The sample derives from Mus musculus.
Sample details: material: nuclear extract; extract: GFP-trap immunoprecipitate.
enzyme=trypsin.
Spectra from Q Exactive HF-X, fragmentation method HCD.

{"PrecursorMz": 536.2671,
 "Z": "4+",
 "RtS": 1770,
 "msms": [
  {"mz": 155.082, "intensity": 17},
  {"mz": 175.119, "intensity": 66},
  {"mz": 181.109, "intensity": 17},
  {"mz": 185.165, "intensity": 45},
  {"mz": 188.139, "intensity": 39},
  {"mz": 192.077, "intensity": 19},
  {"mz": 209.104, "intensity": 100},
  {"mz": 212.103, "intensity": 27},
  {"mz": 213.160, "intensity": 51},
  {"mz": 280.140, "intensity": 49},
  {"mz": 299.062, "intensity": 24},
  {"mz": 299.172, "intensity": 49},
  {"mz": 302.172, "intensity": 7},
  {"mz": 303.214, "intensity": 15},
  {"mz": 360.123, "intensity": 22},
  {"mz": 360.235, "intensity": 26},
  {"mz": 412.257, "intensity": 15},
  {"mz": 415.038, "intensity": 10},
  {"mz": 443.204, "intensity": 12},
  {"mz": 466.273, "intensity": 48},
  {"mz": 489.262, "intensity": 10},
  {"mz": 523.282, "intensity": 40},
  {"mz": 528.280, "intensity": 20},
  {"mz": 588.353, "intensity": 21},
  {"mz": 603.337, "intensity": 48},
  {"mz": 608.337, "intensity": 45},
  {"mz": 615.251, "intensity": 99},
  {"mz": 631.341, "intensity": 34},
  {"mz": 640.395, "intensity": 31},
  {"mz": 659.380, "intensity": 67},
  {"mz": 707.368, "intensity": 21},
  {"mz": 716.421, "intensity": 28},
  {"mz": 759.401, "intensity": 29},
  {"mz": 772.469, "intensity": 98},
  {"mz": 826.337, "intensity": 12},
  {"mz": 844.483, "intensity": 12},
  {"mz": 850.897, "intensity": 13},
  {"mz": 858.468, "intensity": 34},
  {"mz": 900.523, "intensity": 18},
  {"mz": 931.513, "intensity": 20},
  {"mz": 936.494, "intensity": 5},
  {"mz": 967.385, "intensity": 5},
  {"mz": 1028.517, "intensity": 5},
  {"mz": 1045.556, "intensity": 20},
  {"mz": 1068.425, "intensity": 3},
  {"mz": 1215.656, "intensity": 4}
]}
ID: AHAYGDPNTGLNSQLHYKR, 0.99
PTMs: none | Formula: C93H140N30O29 | Calculated mass: 2141.0402 Da | Mass error: -0.4 ppm | Intensity explained: 49% | Bonds covered: 13 of 18 | Neutral mass: 2141.039 Da
Annotated peaks:
mz,ion
209.104,b2
615.251,b6
175.119,y1
280.140,b3
466.273,y3
603.337,y4
608.337,y10^2+
523.282,y8^2+
716.421,y5
212.103,internal PN
707.368,y12-17^2+
931.513,y7
1045.556,y8
181.109,a2
303.214,y2
844.483,y6
443.204,b4
302.172,y4^2+
967.385,b10-17
1215.656,y10